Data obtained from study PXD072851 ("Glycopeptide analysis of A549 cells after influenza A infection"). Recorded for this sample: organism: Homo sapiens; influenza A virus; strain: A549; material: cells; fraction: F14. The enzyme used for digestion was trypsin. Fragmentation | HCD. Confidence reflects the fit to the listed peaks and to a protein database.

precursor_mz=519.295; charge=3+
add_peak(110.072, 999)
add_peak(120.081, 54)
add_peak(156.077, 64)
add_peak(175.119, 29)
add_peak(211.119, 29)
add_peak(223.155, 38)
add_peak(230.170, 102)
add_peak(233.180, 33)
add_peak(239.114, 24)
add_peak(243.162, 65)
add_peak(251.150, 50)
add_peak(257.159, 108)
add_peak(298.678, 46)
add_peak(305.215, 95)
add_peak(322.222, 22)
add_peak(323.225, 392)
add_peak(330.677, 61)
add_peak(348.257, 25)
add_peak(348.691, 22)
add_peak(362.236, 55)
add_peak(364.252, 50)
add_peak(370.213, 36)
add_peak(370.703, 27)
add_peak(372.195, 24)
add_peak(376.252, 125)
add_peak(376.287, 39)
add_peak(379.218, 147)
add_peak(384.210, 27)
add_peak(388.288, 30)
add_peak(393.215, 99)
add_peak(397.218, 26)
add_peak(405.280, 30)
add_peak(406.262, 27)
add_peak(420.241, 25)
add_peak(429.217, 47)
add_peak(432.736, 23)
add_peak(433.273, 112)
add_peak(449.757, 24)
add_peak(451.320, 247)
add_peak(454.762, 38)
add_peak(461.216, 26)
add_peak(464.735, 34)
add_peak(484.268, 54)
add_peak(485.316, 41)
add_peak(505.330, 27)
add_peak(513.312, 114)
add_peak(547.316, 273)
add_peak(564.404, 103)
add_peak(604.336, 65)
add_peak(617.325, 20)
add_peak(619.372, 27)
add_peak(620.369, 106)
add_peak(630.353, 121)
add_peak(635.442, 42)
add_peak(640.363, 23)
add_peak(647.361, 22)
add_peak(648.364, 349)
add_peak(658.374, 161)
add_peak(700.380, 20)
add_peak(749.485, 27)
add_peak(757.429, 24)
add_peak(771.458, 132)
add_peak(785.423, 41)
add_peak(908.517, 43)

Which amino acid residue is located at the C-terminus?
K = lysine.

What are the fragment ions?
| m/z | ion |
|---|---|
| 110.072 | immonium H |
| 257.159 | b2++ |
| 305.215 | intact tag |
| 330.677 | b3++ |
| 348.257 | a1 |
| 376.252 | b1 |
| 451.320 | y1 |
| 461.216 | b5++ |
| 485.316 | a2 |
| 513.312 | b2 |
| 564.404 | y2 |
| 635.442 | y3 |
| 749.485 | y4 |

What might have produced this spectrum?
[+304.2071]-AHM[+15.9949]M[+15.9949]NAIK[+304.2071] [probable]

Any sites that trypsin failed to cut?
Count: 0.